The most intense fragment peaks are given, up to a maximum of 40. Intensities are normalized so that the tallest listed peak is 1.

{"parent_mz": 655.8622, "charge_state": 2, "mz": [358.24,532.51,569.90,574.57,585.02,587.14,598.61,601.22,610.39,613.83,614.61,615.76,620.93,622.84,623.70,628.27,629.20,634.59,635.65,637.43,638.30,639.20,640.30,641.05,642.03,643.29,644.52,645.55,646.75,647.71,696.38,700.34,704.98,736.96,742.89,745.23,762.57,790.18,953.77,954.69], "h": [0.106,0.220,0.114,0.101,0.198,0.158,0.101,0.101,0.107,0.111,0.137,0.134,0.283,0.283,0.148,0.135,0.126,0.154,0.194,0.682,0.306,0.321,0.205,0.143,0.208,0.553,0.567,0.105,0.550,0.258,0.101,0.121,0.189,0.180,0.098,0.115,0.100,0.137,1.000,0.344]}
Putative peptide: TKQPGPGAQSALR [fairly high]
Modified residues: none | Chemical formula: C55H95N19O18 | Calculated mass: 1309.7102 Da | Precursor error: -0.3 ppm | Intensity explained: 23% | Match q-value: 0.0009 | Protein match: 40S ribosomal protein S14 (SELMODRAFT_183051, D8SVD4) | Location: 105-117 | Species: Selaginella moellendorffii | Observed mass: 1309.710 Da
Fragment ions:
* 574.57 = y5
* 953.77 = y10
* 358.24 = b3
* 646.75 = p-H2O²⁺
* 954.69 = y10 13C

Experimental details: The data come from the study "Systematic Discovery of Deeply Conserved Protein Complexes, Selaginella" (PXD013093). The sample originates from Selaginella moellendorffii. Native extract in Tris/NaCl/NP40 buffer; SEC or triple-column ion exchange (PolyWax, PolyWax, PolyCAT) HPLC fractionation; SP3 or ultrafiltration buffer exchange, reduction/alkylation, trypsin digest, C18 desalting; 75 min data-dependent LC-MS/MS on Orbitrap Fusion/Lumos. Recorded for this sample: run type: fraction series; material: green tissue; extract: native protein extract, size exclusion chromatography; fraction: SEC fraction 05. Proteins were proteolysed with trypsin. MS instrument: Orbitrap Fusion Lumos. Fragment masses are of low resolution, good to about 0.5 m/z.